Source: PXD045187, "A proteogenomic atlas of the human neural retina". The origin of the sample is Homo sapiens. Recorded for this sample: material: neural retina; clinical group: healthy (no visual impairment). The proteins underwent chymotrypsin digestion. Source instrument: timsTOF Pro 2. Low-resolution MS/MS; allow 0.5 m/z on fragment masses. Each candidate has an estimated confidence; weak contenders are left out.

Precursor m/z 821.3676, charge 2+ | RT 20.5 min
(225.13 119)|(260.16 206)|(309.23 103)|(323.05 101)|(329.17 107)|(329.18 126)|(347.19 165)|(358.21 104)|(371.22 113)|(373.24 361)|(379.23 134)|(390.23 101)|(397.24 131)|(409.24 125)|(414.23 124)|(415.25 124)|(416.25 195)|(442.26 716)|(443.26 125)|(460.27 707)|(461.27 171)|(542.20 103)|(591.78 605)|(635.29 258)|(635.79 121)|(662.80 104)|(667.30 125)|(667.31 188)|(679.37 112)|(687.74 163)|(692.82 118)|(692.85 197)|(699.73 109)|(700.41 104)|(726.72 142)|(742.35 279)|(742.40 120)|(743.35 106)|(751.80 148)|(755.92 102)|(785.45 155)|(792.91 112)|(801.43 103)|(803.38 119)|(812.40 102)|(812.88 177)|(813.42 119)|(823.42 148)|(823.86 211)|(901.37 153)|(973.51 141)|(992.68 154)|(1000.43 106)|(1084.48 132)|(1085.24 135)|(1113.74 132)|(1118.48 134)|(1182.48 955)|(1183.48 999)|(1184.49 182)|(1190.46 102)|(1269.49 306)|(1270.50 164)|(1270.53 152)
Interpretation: ASTISPPSSM[Oxidation]EEDKF [99%]
Mods: oxidation on M10 | Error: -2.0 ppm | Explained intensity: 43% | Species: Homo sapiens | Precursor neutral mass: 1640.721 Da | Termini: one end was not made by the enzyme
Fragment annotation:
1182.48 → y10
442.26 → b5-H2O
460.27 → b5
591.78 → y10^2+
373.24 → b4
1269.49 → y11
742.35 → y13^2+
635.29 → y11^2+
260.16 → b3
667.31 → y5
461.27 → b5 isotope
1270.50 → y11 isotope
901.37 → y7
409.24 → y3
443.26 → b5-H2O isotope
812.40 → prec-H2O^2+